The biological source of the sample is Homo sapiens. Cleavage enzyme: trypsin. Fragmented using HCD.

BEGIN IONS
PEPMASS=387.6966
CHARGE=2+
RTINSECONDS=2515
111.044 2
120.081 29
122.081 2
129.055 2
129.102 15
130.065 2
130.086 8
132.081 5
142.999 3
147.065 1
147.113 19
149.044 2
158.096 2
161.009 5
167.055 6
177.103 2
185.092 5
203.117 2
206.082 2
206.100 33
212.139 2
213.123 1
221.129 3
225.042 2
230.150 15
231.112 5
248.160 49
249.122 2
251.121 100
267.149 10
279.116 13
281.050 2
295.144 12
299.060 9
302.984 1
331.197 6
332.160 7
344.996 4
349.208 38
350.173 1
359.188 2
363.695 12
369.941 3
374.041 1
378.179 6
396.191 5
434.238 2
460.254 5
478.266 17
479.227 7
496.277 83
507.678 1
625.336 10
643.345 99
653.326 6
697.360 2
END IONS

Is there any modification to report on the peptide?
None.

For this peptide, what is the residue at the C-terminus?
Lysine, symbol K.

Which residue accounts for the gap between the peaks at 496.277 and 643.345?
Subtraction gives 147.068, which matches the residue mass of phenylalanine (F) (147.068).

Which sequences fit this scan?
MFFTTK
Estimated confidence: 0.99
Next best: -

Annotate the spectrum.
147.113 y1 | 248.160 y2 | 349.208 y3 | 496.277 y4 | 643.345 y5 | 279.116 b2 | 129.102 y1-H2O | 130.086 y1-NH3 | 230.150 y2-H2O | 331.197 y3-H2O | 478.266 y4-H2O | 625.336 y5-H2O | 251.121 a2 | 221.129 int. FT-CO | 231.112 int. FT-H2O | 249.122 int. FT | 267.149 int. FF-CO | 295.144 int. FF | 332.160 int. FTT-H2O | 350.173 int. FTT | 378.179 int. FFT-H2O | 396.191 int. FFT | 120.081 immonium F

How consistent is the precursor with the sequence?
Calculated m/z 387.6964 implies an error of +0.6 ppm.

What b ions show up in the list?
b2.

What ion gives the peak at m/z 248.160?
That's y2 at m/z 248.160, in other words the last 2 residues (TK), charge 1+.